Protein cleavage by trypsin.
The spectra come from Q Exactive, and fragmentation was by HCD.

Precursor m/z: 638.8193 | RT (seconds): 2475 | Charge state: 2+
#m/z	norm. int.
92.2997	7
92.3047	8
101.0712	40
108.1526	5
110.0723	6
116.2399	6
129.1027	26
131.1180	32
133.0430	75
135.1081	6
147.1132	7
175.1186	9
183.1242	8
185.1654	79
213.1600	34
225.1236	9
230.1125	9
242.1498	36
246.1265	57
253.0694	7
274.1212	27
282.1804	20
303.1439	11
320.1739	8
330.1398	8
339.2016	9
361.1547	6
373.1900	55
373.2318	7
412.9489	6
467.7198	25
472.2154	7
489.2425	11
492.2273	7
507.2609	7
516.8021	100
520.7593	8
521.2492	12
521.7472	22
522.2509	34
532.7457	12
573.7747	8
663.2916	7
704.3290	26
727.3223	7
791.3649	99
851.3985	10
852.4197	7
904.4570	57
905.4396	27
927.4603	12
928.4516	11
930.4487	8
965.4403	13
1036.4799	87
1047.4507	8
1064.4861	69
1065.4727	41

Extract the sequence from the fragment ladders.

The precursor has m/z 638.8193 and charge 2+, which gives a neutral mass of 1275.624 Da.

y series read C-terminus first; origin at water plus a proton (19.018):
y1 147.1132: +128.0954 = K
y(n) 489.2425: +342.1293 = a stretch of undetermined residues
y(n) 704.3290: +215.0865 = possibly N + T, or Q + S
y(n) 791.3649: +87.0359 = S
y(n) 904.4570: +113.0921 = L/I
y(n) 1064.4861: +160.0291 = C(+57.02)
From the final y ion to the full peptide (MH+): 212.15 = possibly L/I + V

Reading from the N-terminal end, the b series starts at a proton (1.007):
b2 213.1600: +212.1527 = possibly L/I + V
b3 373.1900: +160.0300 = C(+57.02)

Putting the steps together: <212.1527>C(+57.02)LS<215.0865><342.1293>K. This is not a full sequence. Leu and Ile weigh the same, so both are written L.

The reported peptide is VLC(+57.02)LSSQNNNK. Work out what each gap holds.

212.1527 = VL (calculated 212.152)
215.0865 = SQ (calculated 215.091)
342.1293 = NNN (calculated 342.129)
Peptide mass: 1275.624 Da (calculated).

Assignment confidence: confident
Ion assignments:
147.1132 → y1 +K
489.2425 → y4 +NNN
704.3290 → y6 +SQ
791.3649 → y7 +S
904.4570 → y8 +L
1064.4861 → y9 +C(+57.02)
532.7457 → y9 2+
213.1600 → b2 +VL
373.1900 → b3 +C(+57.02)
129.1027 → y1-H2O
472.2154 → y4-NH3
1047.4507 → y9-NH3
185.1654 → a2
330.1398 → int SQN
361.1547 → int C(+57.02)LS
101.0712 → immonium Q
133.0430 → immonium C(cam)